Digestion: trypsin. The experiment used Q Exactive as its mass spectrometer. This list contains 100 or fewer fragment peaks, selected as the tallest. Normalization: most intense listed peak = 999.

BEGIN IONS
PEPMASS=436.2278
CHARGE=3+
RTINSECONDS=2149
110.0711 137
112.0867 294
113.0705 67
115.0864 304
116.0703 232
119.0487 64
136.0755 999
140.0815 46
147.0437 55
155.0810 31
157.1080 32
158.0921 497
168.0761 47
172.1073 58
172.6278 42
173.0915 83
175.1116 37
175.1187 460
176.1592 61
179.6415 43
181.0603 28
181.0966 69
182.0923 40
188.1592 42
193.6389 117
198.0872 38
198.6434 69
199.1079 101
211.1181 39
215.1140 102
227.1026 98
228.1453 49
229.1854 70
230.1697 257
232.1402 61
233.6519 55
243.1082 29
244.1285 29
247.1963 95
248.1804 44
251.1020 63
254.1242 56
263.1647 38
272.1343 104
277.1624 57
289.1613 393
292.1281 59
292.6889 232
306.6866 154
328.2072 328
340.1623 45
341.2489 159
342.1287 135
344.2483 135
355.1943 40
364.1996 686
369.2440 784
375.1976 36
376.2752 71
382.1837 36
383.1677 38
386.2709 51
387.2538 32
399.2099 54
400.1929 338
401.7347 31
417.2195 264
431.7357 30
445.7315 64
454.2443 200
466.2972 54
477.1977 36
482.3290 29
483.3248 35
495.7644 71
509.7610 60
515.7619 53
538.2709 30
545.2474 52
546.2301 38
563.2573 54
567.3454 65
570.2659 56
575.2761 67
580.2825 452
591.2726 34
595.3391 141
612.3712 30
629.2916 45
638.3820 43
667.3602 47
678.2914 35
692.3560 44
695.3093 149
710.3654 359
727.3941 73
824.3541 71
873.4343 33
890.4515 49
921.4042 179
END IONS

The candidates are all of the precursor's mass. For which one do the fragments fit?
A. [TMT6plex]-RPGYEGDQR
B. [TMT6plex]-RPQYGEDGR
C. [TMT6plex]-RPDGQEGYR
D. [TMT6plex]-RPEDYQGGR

D ([TMT6plex]-RPEDYQGGR). In terms of matched b and y ions, the counts are 6 for A, 8 for B, 6 for C and 19 for D.

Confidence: firm, 99%
Ion assignments: 112.0867 (R-NH3 immonium) | 136.0755 (Y immonium) | 157.1080 (y1-H2O) | 158.0921 (y1-NH3) | 175.1187 (y1) | 193.6389 (b1^2+) | 199.1079 (internal PE-CO) | 215.1140 (y2-NH3) | 227.1026 (internal PE) | 230.1697 (tag ion) | 232.1402 (y2) | 233.6519 (b2-NH3^2+) | 243.1082 (internal QGG) | 272.1343 (y3-NH3) | 289.1613 (y3) | 292.1281 (internal YQ) | 306.6866 (b3^2+) | 342.1287 (internal PED) | 355.1943 (b4-H2O^2+) | 364.1996 (b4^2+) | 386.2709 (b1) | 399.2099 (y4-H2O) | 400.1929 (y4-NH3) | 417.2195 (y4) | 445.7315 (b5^2+) | 466.2972 (b2-NH3) | 483.3248 (b2) | 509.7610 (b6^2+) | 538.2709 (b7^2+) | 563.2573 (y5-NH3) | 580.2825 (y5) | 595.3391 (b3-NH3) | 612.3712 (b3) | 695.3093 (y6) | 710.3654 (b4-NH3) | 727.3941 (b4) | 824.3541 (y7) | 873.4343 (b5-NH3) | 890.4515 (b5) | 921.4042 (y8)